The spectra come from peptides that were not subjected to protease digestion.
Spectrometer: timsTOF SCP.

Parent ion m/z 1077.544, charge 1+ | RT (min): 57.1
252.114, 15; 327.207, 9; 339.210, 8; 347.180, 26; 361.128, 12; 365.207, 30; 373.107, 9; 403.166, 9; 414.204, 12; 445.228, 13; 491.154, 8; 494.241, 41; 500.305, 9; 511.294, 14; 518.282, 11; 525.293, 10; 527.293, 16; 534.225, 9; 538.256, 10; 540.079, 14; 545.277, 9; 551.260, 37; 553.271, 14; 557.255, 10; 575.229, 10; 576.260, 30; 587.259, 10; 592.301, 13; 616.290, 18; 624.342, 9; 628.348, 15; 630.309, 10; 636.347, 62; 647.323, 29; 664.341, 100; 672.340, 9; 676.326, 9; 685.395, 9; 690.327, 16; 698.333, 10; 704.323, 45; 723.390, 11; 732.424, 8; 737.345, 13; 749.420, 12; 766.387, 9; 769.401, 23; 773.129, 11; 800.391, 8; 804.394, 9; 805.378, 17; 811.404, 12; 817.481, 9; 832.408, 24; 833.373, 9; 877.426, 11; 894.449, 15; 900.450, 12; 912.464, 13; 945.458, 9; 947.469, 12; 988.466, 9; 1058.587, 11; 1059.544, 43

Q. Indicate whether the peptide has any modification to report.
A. No modifications to list.

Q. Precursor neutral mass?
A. In daltons, 1076.537, from (m/z − 1.00728) × 1.

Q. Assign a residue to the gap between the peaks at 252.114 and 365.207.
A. Measured gap 113.093 versus residue mass 113.084: a match to leucine or isoleucine (L/I).

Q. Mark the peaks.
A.
  252.114 b2
  365.207 b3
  414.204 y3
  494.241 b4
  527.293 y4
  534.225 b5-NH3
  551.260 b5
  636.347 a6
  647.323 b6-NH3
  664.341 b6
  811.404 b7
  894.449 b8-H2O
  912.464 b8
  1059.544 parent-H2O

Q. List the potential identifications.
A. {"HNIEGIFTF": "very strong"}